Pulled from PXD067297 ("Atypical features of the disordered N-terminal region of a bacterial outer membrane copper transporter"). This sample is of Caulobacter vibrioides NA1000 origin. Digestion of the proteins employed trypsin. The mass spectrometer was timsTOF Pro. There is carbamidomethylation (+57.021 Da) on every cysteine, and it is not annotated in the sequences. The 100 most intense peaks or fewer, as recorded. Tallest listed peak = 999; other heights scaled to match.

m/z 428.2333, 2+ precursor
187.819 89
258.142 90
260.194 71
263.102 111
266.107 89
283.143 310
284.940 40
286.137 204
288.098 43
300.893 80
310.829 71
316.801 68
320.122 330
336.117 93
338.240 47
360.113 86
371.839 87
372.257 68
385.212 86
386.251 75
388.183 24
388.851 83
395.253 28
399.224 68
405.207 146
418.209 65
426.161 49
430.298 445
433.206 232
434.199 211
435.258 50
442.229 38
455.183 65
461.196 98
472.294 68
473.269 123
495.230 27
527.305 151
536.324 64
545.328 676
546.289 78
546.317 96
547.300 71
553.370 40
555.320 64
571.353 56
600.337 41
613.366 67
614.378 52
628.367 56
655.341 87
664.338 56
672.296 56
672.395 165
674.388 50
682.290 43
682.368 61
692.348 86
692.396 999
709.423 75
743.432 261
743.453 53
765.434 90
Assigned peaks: 260.194 = y2 | 430.298 = y4 | 545.328 = y5 | 692.396 = y6 | 426.161 = b3 | 674.388 = y6-H2O | 283.143 = a2 | 286.137 = int DGL | 320.122 = int FDG | 433.206 = int FDGL
Best match: YFDGLLK (fairly confident, 90%)
Mods: none
Formula: C42H62N8O11
Calculated monoisotopic mass: 854.4538 Da
Precursor error: -2.1 ppm
Backbone bonds with an ion: 4 of 6
Protein: dTDP-glucose 4,6-dehydratase (CCNA_01204, A0A0H3C7D3)
Location: 307-313
Organism: Caulobacter vibrioides
Precursor neutral mass: 854.452 Da
Residues whose order the peaks leave open: G4-L5, L6-K7